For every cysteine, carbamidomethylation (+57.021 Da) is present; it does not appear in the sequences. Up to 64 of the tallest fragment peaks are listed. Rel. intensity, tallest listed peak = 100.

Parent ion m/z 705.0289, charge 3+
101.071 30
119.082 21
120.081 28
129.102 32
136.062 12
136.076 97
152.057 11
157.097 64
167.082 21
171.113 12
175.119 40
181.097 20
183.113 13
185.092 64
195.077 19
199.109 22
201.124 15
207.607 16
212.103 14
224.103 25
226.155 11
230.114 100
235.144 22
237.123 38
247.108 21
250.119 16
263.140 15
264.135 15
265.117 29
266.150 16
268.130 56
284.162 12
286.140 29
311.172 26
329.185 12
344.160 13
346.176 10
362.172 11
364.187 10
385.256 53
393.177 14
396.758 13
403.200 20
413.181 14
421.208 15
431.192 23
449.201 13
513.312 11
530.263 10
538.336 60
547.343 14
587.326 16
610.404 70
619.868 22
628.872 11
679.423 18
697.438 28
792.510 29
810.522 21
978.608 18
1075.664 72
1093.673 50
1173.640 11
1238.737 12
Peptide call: SPTYVTQYPSVLS(ph)PKPLR 75%; or SPTYVTQYPS(ph)VLSPKPLR 25%
The doubt is over which residue is modified.
Protein match: Glycogenin (gnn, V5ILS6)
Position in protein: 589-606
Protein's organism: Neurospora crassa
Neutral mass: 2112.065 Da
Annotated peaks, assuming the first: Q immonium 101.071 | Y immonium 136.076 | a2 157.097 | b2-H2O 167.082 | PT-CO internal 171.113 | y1 175.119 | PT-H2O internal 181.097 | VT-H2O internal 183.113 | b2 185.092 | PT internal 199.109 | VT internal 201.124 | TQ-H2O internal 212.103 | PK internal 226.155 | TQ internal 230.114 | YV-CO internal 235.144 | TY-CO internal 237.123 | TY-H2O internal 247.108 | YV internal 263.140 | TY internal 265.117 | PSV-H2O internal 266.150 | b3-H2O 268.130 | PSV internal 284.162 | b3 286.140 | VTQ-H2O internal 311.172 | VTQ internal 329.185 | PTY-H2O internal 344.160 | TYV-H2O internal 346.176 | PTY internal 362.172 | TYV internal 364.187 | y3 385.256 | TQY internal 393.177 | y7-H3PO4++ 396.758 | a4 421.208 | b4-H2O 431.192 | b4 449.201 | b5-H2O 530.263 | y10-H3PO4++ 538.336 | y10++ 587.326 | y5 610.404 | y11-H3PO4++ 619.868 | y6-H3PO4 679.423 | y7-H3PO4 792.510 | y9-H3PO4 978.608 | y10-H3PO4 1075.664 | y10 1173.640 | y11-H3PO4 1238.737

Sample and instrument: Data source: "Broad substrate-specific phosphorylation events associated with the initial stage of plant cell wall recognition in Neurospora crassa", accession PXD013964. Sample origin: Neurospora crassa. Digestion of the proteins employed trypsin. Instrument: Q Exactive.